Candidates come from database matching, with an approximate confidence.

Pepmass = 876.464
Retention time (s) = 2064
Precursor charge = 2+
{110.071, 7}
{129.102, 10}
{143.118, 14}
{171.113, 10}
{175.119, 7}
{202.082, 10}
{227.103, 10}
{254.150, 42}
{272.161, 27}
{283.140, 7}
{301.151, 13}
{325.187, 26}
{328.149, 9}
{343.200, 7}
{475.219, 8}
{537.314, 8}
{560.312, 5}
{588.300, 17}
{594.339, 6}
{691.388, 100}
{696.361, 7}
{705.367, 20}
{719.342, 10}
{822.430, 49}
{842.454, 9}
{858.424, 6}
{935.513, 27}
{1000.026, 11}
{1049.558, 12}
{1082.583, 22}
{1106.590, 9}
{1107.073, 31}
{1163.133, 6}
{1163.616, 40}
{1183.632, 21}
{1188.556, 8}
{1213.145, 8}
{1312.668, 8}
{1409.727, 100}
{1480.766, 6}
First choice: GITAPETFIMPGPPPAR
Assignment confidence: firm
Elemental formula: C80H126N20O22S
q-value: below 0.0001
Taxon: Akkermansia muciniphila
Precursor neutral mass: 1750.913 Da
Order not shown by the fragments: G1-I2, P5-E6, P15-A16
Peak assignments: 143.118 is a2, 171.113 is b2, 175.119 is y1, 227.103 is internal-PE, 254.150 is b3-H2O, 272.161 is b3, 325.187 is b4-H2O, 328.149 is internal-PET, 343.200 is b4, 475.219 is internal-PETF, 537.314 is y5, 588.300 is internal-PETFI, 594.339 is y6, 691.388 is y7, 696.361 is y13-H2O(2+), 705.367 is y13(2+), 719.342 is internal-PETFIM, 822.430 is y8, 935.513 is y9, 1082.583 is y10, 1183.632 is y11, 1312.668 is b13, 1409.727 is b14, 1480.766 is y14

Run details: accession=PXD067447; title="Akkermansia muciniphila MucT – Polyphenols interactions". The sample was taken from Akkermansia muciniphila ATCC BAA-835. Sample details: strain: MucT (ATCC BAA-835); material: cells; medium: basal medium; treatment: vehicle control; time: 21 h. The peptides come from proteins digested with trypsin. Instrument = Orbitrap Exploris 480; fragmentation = HCD.